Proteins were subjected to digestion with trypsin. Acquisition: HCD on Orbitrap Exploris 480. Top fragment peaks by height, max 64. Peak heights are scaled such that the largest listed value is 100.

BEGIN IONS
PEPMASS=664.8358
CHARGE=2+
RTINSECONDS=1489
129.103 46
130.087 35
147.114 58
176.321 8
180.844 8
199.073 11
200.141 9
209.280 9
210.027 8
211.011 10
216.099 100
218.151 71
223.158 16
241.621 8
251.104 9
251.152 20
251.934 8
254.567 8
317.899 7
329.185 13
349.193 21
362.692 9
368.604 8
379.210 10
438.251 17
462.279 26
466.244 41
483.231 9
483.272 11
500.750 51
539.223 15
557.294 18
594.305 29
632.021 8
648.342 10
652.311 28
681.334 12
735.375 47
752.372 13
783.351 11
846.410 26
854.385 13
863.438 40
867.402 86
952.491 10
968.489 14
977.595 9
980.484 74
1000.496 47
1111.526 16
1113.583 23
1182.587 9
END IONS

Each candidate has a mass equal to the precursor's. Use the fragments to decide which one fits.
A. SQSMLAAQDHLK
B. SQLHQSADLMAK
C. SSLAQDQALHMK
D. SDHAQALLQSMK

Answer: B (SQLHQSADLMAK). Matched b and y ions: 4 for A, 20 for B, 1 for C and 2 for D.

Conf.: very high, 99%
Identified fragments: [(216.10, "b2"), (867.40, "b8"), (980.48, "b9"), (218.15, "y2"), (147.11, "y1"), (500.75, "y9^2"), (1000.50, "y9"), (735.38, "y7"), (129.10, "y1-18"), (466.24, "b4"), (863.44, "y8"), (130.09, "y1-17"), (594.31, "b5"), (462.28, "y4"), (846.41, "y8-17"), (1113.58, "y10"), (349.19, "y3"), (251.15, "int. LH"), (557.29, "y10^2"), (438.25, "a4"), (1111.53, "b10"), (223.16, "int. LH-28"), (752.37, "b7"), (329.19, "b3"), (681.33, "b6"), (199.07, "b2-17"), (952.49, "a9"), (648.34, "y6"), (379.21, "int. QLH"), (200.14, "y2-18")]